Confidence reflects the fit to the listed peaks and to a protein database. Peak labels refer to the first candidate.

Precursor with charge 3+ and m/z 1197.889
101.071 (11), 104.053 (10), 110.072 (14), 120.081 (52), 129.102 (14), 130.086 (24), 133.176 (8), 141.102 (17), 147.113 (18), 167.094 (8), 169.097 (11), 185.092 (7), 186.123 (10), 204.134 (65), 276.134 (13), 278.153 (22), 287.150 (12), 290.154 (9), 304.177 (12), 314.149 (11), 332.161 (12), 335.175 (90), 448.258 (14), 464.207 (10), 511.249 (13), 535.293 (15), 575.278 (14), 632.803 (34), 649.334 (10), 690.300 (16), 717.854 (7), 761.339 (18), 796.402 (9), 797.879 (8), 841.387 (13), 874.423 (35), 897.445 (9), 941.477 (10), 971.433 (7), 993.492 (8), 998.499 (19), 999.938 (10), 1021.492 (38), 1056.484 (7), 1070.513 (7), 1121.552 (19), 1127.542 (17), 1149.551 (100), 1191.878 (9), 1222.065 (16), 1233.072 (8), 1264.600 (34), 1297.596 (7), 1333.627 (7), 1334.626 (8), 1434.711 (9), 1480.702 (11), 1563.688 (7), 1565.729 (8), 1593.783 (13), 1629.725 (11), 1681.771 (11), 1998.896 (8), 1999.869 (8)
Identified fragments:
147.113 → y1
335.175 → y2
448.258 → y3
535.293 → y4
649.334 → y5
796.402 → y6
897.445 → y7
998.499 → y8
1127.542 → y9
1264.600 → y10
632.803 → y10++
1434.711 → y12
717.854 → y12++
797.879 → y13++
1681.771 → y14
841.387 → y14++
971.433 → y16++
999.938 → y17++
1056.484 → y18++
1222.065 → y21++
304.177 → b2
464.207 → b3
690.300 → b5
761.339 → b6
874.423 → b7
1021.492 → b8
511.249 → b8++
1149.551 → b9
575.278 → b9++
1333.627 → b11
1480.702 → b12
1593.783 → b13
1233.072 → b21++
1297.596 → b22++
129.102 → y1-H2O
130.086 → y1-NH3
287.150 → b2-NH3
1563.688 → b27-H2O++
993.492 → a8
1121.552 → a9
1191.878 → prec-H2O+++
185.092 → int PS
276.134 → int FQ
314.149 → int PSF-H2O
332.161 → int PSF
101.071 → Q immonium
104.053 → M immonium
110.072 → H immonium
120.081 → F immonium
1334.626 → b11 isotope
Proposed sequence: FRC[Carbamidomethyl]PEALFQPSFLGMESC[Carbamidomethyl]GIHETTFNSIM[Carbamidomethyl]K
Estimated confidence: about even, 60%
Alternatives: FRC[Carbamidomethyl]PEALFQPSFLGMESC[Carbamidomethyl]GIHETTFNSIMK[Carbamidomethyl] - less likely, 5%

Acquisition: The study's record names Homo sapiens and Mus musculus. Sample details: strain: 4T1 (breast cancer cell line); material: exosomes from cell culture supernatant; extract: sequential ultracentrifugation, tryptic digest. The peptides result from digestion with trypsin. Which fragmentation method? HCD.